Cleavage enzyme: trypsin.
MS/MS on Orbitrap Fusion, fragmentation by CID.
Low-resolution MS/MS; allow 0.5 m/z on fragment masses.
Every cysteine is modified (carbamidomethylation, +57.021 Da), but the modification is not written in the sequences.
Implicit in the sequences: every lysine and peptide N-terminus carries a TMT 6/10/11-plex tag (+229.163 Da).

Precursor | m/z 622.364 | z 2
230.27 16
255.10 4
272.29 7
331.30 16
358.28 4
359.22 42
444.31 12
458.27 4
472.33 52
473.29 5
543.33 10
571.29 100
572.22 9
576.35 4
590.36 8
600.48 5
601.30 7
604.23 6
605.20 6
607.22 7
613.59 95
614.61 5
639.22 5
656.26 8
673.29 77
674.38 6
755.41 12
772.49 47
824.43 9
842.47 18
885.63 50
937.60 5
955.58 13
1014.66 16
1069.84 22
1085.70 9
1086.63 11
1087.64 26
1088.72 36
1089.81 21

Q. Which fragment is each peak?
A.
b(3): 571.29
precursor-18^2+: 613.59
y(6): 673.29
b(2): 472.33
y(8): 885.63
y(7): 772.49
b(1): 359.22
b(6): 842.47
a(1): 331.30
b(7): 955.58
b(5) or y(7)-17: 755.41
a(2): 444.31
a(3): 543.33
b(3) iso1: 572.22
b(6)-18: 824.43
y(6)-17: 656.26
y(2)-17: 272.29
y(6) iso1: 674.38
b(7)-18: 937.60
b(2) iso1: 473.29
y(5): 576.35

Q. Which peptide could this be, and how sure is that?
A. {"EIVPSSLNR": 0.99}

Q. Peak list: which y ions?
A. y5, y6, y7 and y8.

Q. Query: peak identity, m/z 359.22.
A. At m/z 359.22: b(1), corresponding to the first residue (E), charge 1+.